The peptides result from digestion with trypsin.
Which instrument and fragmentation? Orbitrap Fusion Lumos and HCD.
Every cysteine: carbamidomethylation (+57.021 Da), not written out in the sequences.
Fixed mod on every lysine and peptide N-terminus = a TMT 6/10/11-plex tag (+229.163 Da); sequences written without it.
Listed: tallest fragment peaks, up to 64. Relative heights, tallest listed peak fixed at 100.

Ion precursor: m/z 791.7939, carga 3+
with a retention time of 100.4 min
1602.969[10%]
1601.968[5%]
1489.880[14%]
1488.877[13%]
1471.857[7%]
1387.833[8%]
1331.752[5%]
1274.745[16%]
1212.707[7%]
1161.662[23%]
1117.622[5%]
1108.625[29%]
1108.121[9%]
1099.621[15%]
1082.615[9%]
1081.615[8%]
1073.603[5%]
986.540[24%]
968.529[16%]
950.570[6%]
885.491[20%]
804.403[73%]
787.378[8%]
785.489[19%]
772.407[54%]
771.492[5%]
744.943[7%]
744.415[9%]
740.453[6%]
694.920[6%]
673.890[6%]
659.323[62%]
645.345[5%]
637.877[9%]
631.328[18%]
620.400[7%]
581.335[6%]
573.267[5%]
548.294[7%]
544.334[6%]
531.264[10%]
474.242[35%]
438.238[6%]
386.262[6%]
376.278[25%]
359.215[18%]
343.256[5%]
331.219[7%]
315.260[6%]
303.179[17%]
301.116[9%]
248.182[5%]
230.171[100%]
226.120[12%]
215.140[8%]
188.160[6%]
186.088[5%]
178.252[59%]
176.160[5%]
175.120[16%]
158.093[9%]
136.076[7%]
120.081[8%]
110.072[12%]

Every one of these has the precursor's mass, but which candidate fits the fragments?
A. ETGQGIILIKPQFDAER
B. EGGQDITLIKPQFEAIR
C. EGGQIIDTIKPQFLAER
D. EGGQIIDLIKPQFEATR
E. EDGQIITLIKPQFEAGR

E, sequence EDGQIITLIKPQFEAGR. Number of matched b and y ions: 3 for A, 2 for B, 2 for C, 2 for D and 22 for E.

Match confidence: 0.99
Fragment matches: y1 (175.120); y3 (303.179); y7 (804.403); y8 (1161.662); y8^2 (581.335); y9 (1274.745); y9^2 (637.877); y10 (1387.833); y11 (1488.877); y11^2 (744.943); y12 (1601.968); y15^2 (950.570); b1 (359.215); b2 (474.242); b3 (531.264); b4 (659.323); b5 (772.407); b6 (885.491); b7 (986.540); b8 (1099.621); b9 (1212.707); b10^2 (785.489); y1-17 (158.093); y7-17 (787.378); y11-17 (1471.857); b7-18 (968.529); b8-18 (1081.615); a1 (331.219); a4 (631.328); a5 (744.415); GQ internal (186.088); IT internal (215.140); PQ internal (226.120); DGQ internal (301.116); PQFEA internal (573.267); Imm-F (120.081); intact tag (230.171); b8-18 13C (1082.615); y11 13C (1489.880); y12 13C (1602.969)